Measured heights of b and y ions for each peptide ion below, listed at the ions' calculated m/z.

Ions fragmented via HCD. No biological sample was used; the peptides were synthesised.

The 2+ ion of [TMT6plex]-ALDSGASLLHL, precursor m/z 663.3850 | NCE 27
269.161 90 y2+
301.207 4 b1+
382.245 13 y3+
414.291 3 b2+
495.329 3 y4+
529.318 21 b3+
582.361 5 y5+
597.838 100 b10++
744.409 5 b6+
797.452 10 y8+
831.441 15 b7+
944.525 28 b8+
1057.609 89 b9+

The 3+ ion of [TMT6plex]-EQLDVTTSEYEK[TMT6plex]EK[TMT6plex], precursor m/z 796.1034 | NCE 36
359.213 69 b1+
376.276 69 y1+
431.792 38 y3++
487.271 54 b2+
505.318 31 y2+
577.845 38 y5++
600.355 23 b3+
685.882 8 y7++
715.382 100 b4+
736.406 8 y8++
786.930 15 y9++
814.451 23 b5+
836.464 23 y10++
862.576 15 y3+
893.977 8 y11++
915.498 15 b6+
941.496 8 b12++
991.619 8 y4+
1014.549 8 y13++
1016.546 8 b7+

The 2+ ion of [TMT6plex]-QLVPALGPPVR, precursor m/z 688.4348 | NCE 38
175.119 34 y1+
355.221 1 y7++
358.229 100 b1+
371.240 3 y3+
403.748 1 y8++
468.293 13 y4+
471.313 99 b2+
525.314 11 y5+
570.381 94 b3+
638.398 5 y6+
667.434 5 b4+
709.436 3 y7+
738.471 17 b5+
806.488 83 y8+
851.555 7 b6+
905.557 20 y9+
908.577 22 b7+
1018.641 25 y10+

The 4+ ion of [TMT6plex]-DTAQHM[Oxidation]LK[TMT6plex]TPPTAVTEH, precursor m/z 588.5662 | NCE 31
156.077 100 y1+
285.119 11 y2+
345.197 11 b1+
386.167 15 y3+
391.703 43 b5++
426.217 31 y8++
465.221 38 b6++
467.264 26 b8+++
485.235 5 y4+
500.946 45 b9+++
517.282 13 b3+
521.763 9 b7++
523.955 3 y12+++
533.297 5 b10+++
569.641 15 y13+++
599.331 10 b12+++
623.010 26 b13+++
645.341 43 b4+
655.369 13 y10++
656.033 21 b14+++
657.320 4 y6+
669.689 3 y16+++
689.715 9 b15+++
700.392 7 b8++
711.911 20 y11++
732.729 11 b16+++
750.916 19 b9++
754.373 13 y7+
782.399 4 b5+
785.429 13 y12++
851.426 23 y8+
853.958 5 y13++
934.011 2 b13++
952.473 4 y9+